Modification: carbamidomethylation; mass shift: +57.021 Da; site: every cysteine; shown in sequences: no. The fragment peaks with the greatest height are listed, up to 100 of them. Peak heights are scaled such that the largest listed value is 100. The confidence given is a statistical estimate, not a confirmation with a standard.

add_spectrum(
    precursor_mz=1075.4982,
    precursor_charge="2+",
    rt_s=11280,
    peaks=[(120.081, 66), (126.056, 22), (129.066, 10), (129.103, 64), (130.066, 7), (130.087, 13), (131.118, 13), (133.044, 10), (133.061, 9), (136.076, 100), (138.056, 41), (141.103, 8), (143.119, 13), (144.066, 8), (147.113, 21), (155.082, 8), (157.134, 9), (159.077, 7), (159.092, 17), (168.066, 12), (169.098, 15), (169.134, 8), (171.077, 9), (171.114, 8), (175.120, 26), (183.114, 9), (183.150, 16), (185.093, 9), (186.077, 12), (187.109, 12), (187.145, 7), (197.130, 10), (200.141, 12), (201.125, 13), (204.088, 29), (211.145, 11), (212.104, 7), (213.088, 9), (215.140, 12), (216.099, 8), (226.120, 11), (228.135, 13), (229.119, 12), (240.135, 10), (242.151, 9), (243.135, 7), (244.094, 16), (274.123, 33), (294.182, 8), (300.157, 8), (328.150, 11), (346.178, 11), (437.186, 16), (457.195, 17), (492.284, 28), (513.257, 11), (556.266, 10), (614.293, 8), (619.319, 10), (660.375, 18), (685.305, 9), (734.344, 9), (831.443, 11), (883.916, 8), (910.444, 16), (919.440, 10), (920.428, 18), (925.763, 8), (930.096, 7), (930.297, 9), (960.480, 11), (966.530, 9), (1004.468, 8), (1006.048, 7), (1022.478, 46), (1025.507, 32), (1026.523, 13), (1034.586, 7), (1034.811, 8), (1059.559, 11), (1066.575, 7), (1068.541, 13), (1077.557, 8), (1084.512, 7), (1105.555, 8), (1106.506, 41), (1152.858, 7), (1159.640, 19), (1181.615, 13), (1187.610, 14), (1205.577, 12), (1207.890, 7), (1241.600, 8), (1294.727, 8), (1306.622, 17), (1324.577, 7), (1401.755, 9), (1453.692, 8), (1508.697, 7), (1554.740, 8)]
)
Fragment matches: 175.120 y1, 619.319 y7, 734.344 y8, 920.428 y9, 1106.506 y10, 1205.577 y11, 1306.622 y12, 1453.692 y13, 1554.740 y14, 883.916 y16-18(2+), 216.099 internal SGA, 120.081 imm(F), 136.076 imm(Y), 159.092 imm(W)
Peptide call: SDYTETFTVWWDASSGAAR
P(correct): 99%
Mods: none
Molecular formula: C96H132N24O33
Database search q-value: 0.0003
Neutral mass: 2148.982 Da

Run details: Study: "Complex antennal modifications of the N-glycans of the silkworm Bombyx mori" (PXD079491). Derived from Bombyx mori. The sample: extract: HILIC glycopeptide enrichment, trypsin in-solution digest. The protein sample was treated with trypsin for digestion. The fragmentation method was HCD, and the measurements were made on Q Exactive HF.